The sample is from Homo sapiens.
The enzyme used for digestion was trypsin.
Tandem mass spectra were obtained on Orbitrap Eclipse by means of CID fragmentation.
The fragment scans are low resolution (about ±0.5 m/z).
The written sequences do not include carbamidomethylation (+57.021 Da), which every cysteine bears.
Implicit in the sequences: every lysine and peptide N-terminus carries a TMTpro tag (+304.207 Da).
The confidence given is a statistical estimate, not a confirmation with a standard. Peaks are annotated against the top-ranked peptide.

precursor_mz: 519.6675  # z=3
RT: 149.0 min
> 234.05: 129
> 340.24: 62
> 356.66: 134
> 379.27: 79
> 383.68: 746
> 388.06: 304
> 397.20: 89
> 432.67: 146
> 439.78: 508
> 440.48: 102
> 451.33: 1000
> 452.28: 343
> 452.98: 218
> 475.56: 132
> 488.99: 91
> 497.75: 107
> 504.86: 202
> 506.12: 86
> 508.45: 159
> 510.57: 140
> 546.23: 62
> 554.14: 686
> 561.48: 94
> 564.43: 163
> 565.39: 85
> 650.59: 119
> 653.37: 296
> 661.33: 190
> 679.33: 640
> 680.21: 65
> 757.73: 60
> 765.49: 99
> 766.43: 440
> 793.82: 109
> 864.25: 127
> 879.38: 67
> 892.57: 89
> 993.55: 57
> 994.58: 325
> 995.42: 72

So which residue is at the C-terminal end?
K = lysine.

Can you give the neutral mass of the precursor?
The value is 1555.981 Da, the product of (m/z − 1.00728) and 3.

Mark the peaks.
y3^2 at 340.24, b4^2 at 383.68, y4^2 at 397.20, b5^2 at 439.78, y1 at 451.33, y1 M+1 at 452.28, b6^2 at 497.75, b7^2 at 554.14, y7-H2O^2 at 561.48, y2 at 564.43, y3-H2O at 661.33, y3 at 679.33, y3 M+1 at 680.21, b4 at 765.49, b6 at 993.55

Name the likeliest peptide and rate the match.
  LAYLIDIK | confident, 99%